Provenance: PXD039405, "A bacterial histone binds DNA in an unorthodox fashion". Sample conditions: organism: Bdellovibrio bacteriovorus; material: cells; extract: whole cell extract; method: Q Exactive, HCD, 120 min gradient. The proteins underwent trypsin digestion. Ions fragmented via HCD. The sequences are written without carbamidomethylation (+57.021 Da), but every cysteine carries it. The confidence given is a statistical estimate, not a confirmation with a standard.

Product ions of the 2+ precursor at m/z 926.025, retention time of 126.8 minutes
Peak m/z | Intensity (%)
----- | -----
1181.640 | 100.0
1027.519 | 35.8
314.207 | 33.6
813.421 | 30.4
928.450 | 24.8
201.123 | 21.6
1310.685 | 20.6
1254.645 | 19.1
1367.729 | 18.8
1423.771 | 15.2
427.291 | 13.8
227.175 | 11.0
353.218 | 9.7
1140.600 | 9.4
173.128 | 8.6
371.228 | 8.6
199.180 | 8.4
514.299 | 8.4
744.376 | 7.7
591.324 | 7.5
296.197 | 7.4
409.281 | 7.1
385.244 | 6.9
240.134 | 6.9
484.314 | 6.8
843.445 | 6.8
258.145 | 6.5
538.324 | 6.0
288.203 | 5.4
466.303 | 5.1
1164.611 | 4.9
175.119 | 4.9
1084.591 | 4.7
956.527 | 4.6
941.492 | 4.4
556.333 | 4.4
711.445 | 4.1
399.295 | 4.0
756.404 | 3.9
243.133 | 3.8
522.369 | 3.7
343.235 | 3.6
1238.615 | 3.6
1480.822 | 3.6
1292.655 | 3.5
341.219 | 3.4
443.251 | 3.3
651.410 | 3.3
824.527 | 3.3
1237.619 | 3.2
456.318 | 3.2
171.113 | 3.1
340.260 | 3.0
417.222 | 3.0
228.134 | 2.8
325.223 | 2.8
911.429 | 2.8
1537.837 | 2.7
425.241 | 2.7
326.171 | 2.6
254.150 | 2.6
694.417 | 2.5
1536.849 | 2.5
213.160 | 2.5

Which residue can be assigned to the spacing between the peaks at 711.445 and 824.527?
A residue mass of 113.084, that of leucine or isoleucine (L/I), matches the observed gap of 113.082.

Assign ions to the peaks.
175.119 → y1 +R
288.203 → y2 +L
514.299 → y4 +PE
756.404 → y7 +GAN
813.421 → y8 +G
928.450 → y9 +N[Deamidated]
1027.519 → y10 +V
1140.600 → y11 +I
1254.645 → y12 +N
1367.729 → y13 +I
1480.822 → y14 +I
171.113 → b2 +VA
258.145 → b3 +S
371.228 → b4 +L
484.314 → b5 +I
711.445 → b7 +IN
824.527 → b8 +I
911.429 → y9-NH3
1237.619 → y12-NH3
240.134 → b3-H2O
353.218 → b4-H2O
466.303 → b5-H2O
694.417 → b7-NH3
343.235 → a4
456.318 → a5
296.197 → internal-SLI-H2O
314.207 → internal-SLI
340.260 → internal-LII
341.219 → internal-IIN
385.244 → internal-ASLI
427.291 → internal-SLII
1238.615 → y12-NH3 M+1

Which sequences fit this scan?
VASLIINIVN[Deamidated]GGANPELR (near certain)

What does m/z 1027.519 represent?
mz=1027.519; ion=y10; description=the last 10 residues (VNGGANPELR), charge 1+

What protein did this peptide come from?
Protein kinase domain-containing protein (B9G79_03640, A0A1Z3N5I6, Bdellovibrio bacteriovorus), residues 581 to 598.

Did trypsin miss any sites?
The peptide contains none.